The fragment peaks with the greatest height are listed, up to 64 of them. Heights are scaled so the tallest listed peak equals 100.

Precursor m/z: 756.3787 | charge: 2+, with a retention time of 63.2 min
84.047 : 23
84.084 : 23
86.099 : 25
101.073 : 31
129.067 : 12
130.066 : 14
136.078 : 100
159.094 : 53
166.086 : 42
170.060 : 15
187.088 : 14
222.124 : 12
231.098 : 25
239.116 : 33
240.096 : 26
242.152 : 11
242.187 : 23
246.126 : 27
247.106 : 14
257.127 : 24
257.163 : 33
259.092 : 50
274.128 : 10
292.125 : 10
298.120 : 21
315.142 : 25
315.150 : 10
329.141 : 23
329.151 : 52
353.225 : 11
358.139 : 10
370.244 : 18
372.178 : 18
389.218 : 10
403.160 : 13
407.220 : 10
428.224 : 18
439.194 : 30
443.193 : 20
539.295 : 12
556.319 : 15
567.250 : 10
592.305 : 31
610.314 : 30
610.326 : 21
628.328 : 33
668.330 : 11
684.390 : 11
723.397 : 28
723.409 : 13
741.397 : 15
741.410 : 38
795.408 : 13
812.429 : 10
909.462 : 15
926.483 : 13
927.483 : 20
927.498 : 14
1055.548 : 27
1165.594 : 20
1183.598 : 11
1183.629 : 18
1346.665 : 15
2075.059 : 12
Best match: EEIKQIWQQYF, high, 99%
Calculated monoisotopic mass: 1510.7456 Da; Precursor mass error: -1.8 ppm; Matched intensity: 51%; From protein: ATP synthase mitochondrial F1 complex assembly factor 1 (ATPAF1, Q5TC12); Protein positions: 159-169; Organism: Homo sapiens
What each peak is:
L/I immonium	86.099
Y immonium	136.078
W immonium	159.094
y(1)	166.086
a(2)	231.098
int IK	242.187
b(2)	259.092
int WQ	315.142
y(2)	329.151
int IKQ	370.244
b(3)	372.178
y(3)-H2O	439.194
int KQIW	556.319
y(4)-H2O	567.250
b(9)²⁺	592.305
b(5)-H2O	610.314
b(5)	628.328
b(6)-H2O	723.409
b(6)	741.410
b(7)	927.498
b(8)	1055.548
b(9)-H2O	1165.594
b(9)	1183.598
b(10)	1346.665

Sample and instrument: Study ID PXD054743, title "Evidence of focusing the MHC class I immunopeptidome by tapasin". Sample source (organism): Homo sapiens. Sample conditions: strain: LCL 721.220; material: B-lymphoblast cell line; genotype: HLA-B*44:02 with tapasin; extract: MHC class I immunoaffinity purified peptides, acid eluted; fraction: 8. No protease digestion was performed before the peptides were measured. Run on TripleTOF 5600.